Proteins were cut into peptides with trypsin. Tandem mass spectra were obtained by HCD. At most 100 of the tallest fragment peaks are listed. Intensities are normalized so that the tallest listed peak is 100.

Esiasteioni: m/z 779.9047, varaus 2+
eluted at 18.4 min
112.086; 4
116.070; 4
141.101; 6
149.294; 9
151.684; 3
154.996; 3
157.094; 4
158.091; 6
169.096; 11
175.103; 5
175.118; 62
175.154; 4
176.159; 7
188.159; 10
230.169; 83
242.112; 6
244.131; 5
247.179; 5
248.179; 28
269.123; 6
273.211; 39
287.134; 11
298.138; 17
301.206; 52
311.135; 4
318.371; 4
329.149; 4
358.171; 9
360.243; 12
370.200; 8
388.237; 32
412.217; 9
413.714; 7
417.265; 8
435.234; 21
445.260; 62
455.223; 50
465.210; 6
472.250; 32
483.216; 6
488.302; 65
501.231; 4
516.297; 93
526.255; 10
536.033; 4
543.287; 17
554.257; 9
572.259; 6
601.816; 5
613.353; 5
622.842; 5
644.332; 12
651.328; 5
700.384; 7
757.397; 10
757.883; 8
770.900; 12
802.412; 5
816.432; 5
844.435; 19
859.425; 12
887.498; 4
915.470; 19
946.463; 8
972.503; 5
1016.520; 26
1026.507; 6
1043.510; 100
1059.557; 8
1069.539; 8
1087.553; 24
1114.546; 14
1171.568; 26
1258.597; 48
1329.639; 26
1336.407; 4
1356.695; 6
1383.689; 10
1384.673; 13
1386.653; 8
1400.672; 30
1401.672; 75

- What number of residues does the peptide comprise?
  The peptide has 15 residues.

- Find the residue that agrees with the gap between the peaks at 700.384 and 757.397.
  The separation is 57.013, consistent with glycine (G) at residue mass 57.021.

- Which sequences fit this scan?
  [TMT6plex]-ASGAPSGSATAPAER
Posterior probability: 99%

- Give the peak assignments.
  112.086,Imm-R-NH3
141.101,int(AP-CO)
158.091,y1-NH3
169.096,int(AP)
175.118,y1
230.169,tag ion
242.112,int(PSG)
244.131,int(ATA)
273.211,a1
287.134,y2-NH3
298.138,int(PAE)
301.206,b1
358.171,y3-NH3
360.243,a2
388.237,b2
417.265,a3
445.260,b3
455.223,y4-NH3
472.250,y4
488.302,a4
501.231,int(PSGSAT)
516.297,b4
526.255,y5-NH3
543.287,y5
613.353,b5
644.332,y6
700.384,b6
757.397,b7
770.900,p-H2O++
802.412,y8
844.435,b8
859.425,y9
915.470,b9
946.463,y10
1016.520,b10
1043.510,y11
1059.557,a11
1069.539,b11-H2O
1087.553,b11
1114.546,y12
1171.568,y13
1258.597,y14
1356.695,a14
1384.673,b14